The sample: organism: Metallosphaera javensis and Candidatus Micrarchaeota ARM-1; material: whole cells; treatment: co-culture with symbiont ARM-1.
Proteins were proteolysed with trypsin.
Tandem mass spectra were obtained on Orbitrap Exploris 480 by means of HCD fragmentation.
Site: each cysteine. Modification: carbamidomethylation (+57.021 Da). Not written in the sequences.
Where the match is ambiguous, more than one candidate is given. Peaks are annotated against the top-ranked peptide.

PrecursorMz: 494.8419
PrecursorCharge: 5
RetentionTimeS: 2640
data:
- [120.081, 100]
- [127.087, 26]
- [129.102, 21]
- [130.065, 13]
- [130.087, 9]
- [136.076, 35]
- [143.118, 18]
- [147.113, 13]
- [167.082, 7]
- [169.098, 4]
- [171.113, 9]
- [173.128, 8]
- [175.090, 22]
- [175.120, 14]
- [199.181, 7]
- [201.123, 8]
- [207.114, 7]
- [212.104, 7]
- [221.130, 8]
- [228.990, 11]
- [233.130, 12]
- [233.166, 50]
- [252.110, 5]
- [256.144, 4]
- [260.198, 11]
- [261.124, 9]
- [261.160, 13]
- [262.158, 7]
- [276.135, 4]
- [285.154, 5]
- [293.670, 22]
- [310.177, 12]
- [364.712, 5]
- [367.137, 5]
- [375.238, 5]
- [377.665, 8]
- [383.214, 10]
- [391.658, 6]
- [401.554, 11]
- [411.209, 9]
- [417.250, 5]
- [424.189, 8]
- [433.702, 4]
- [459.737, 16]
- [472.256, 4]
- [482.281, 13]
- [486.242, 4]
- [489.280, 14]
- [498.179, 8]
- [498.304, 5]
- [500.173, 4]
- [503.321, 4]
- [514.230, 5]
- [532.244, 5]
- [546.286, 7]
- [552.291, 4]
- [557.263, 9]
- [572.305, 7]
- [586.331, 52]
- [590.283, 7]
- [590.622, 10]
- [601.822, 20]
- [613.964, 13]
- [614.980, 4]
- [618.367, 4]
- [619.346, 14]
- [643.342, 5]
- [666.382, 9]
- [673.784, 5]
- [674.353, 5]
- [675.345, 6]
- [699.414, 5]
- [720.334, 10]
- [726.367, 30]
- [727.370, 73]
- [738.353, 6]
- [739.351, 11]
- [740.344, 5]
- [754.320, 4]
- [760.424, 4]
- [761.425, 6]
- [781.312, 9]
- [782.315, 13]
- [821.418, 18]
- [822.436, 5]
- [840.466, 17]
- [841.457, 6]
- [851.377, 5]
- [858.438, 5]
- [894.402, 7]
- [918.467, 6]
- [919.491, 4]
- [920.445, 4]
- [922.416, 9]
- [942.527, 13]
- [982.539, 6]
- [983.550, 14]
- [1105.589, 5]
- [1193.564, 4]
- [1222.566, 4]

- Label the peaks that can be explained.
  175.120 is y1, 383.214 is y3, 482.281 is y4, 619.346 is y5, 310.177 is y5^2+, 821.418 is y7, 411.209 is y7^2+, 918.467 is y8, 459.737 is y8^2+, 557.263 is y14^3+, 590.283 is y15^3+, 920.445 is y16^2+, 613.964 is y16^3+, 532.244 is b5, 720.334 is b20^3+, 233.130 is y4-NH3^2+, 514.230 is b5-H2O, 136.076 is Y immonium, 590.622 is y15^3+ 13C

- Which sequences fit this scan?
  MGIETVAVDRYDMAPAMHVAHR
Confidence: 99%
Probably mixed in: MDNHPWLPNISR (3+, m/z 493.91): 375.238 is y3, 489.280 is y4, 498.179 is b4, 586.331 is y5, 699.414 is y6, 781.312 is b6, 982.539 is y8